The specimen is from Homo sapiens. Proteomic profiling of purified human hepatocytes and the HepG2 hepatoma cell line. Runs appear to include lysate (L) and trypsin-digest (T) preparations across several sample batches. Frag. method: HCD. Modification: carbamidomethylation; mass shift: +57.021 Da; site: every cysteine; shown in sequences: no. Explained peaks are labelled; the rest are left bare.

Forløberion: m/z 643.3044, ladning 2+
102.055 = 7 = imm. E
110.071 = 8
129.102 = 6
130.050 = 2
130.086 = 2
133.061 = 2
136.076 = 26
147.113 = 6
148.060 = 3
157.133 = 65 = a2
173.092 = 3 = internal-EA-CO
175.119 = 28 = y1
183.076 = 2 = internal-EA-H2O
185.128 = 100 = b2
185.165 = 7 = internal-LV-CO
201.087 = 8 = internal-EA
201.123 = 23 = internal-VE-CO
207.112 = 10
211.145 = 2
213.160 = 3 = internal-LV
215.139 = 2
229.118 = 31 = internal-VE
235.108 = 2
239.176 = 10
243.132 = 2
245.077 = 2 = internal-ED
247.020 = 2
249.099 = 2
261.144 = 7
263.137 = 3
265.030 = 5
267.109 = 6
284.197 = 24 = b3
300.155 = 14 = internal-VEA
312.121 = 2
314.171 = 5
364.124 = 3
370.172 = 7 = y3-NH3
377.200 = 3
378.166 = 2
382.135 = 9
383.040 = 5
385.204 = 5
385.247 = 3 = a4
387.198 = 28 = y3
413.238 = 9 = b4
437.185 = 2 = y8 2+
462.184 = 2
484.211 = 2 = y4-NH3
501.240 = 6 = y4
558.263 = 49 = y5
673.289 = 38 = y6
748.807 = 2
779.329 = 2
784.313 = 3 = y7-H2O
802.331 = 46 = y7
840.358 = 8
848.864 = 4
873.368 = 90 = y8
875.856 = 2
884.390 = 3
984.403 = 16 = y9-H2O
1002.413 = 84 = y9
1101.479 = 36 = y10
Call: ALVEAEDGNPDR - 99%
Modified residues: none | Molecular formula: C52H84N16O22 | Monoisotopic mass: 1284.5946 Da | Error: -0.3 ppm | Protein: Tetratricopeptide repeat protein 38 (TTC38, Q5R3I4) | Protein positions: 382-393 | Protein's organism: Homo sapiens | Order not fixed by the main ion series: A1-L2, P10-D11